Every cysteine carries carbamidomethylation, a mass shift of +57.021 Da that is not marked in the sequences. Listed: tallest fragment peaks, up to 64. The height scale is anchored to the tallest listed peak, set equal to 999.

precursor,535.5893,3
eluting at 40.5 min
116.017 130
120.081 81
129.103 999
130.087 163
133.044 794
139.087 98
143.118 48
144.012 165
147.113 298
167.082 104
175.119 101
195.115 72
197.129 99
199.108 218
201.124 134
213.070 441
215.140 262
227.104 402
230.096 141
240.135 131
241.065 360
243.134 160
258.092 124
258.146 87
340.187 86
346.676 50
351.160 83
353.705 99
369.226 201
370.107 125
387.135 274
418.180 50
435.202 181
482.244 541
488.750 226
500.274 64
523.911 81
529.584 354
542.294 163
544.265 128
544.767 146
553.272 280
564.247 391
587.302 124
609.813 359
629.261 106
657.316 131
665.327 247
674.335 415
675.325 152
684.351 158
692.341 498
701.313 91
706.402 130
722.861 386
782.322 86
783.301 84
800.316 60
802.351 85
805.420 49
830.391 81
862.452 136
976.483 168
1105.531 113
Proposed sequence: CPEIENGIKECQK
P(correct): 99%
Modifications: only the fixed ones
Molecular formula: C65H109N19O24S2
Error: +7.9 ppm
Explained intensity: 70%
Bonds covered: 11 of 12
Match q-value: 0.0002
Taxon: Nematostella vectensis
Measured neutral mass: 1603.746 Da
Residues whose order the peaks leave open: C11-Q12
Peak identities:
116.017 130 unassigned
120.081 81 unassigned
129.103 999 y1-18
130.087 163 y1-17
133.044 794 a1
139.087 98 unassigned
143.118 48 unassigned
144.012 165 unassigned
147.113 298 y1
167.082 104 unassigned
175.119 101 unassigned
195.115 72 unassigned
197.129 99 unassigned
199.108 218 internal PE-28
201.124 134 unassigned
213.070 441 unassigned
215.140 262 internal EI-28
227.104 402 internal PE
230.096 141 a2
240.135 131 unassigned
241.065 360 unassigned
243.134 160 internal EI
258.092 124 b2
258.146 87 y2-17
340.187 86 internal PEI
346.676 50 y5^2
351.160 83 unassigned
353.705 99 unassigned
369.226 201 unassigned
370.107 125 unassigned
387.135 274 b3
418.180 50 y3-17
435.202 181 y3
482.244 541 y12^3
488.750 226 y8^2
500.274 64 unassigned
523.911 81 unassigned
529.584 354 precursor-18^3
542.294 163 unassigned
544.265 128 y9-18^2
544.767 146 y9-18^2+i
553.272 280 y9^2
564.247 391 y4
587.302 124 unassigned
609.813 359 y10^2
629.261 106 b5
657.316 131 unassigned
665.327 247 y11-18^2
674.335 415 y11^2
675.325 152 unassigned
684.351 158 unassigned
692.341 498 y5
701.313 91 unassigned
706.402 130 unassigned
722.861 386 y12^2
782.322 86 b7-18
783.301 84 b7-17
800.316 60 unassigned
802.351 85 unassigned
805.420 49 y6
830.391 81 unassigned
862.452 136 y7
976.483 168 y8
1105.531 113 y9

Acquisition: Source species: Nematostella vectensis. Experimental condition: material: whole polyps (3 females pooled); strain: North Carolina population; treatment: control (20 °C, normal conditions). The peptides result from digestion with trypsin. Which instrument and fragmentation? Q Exactive and HCD.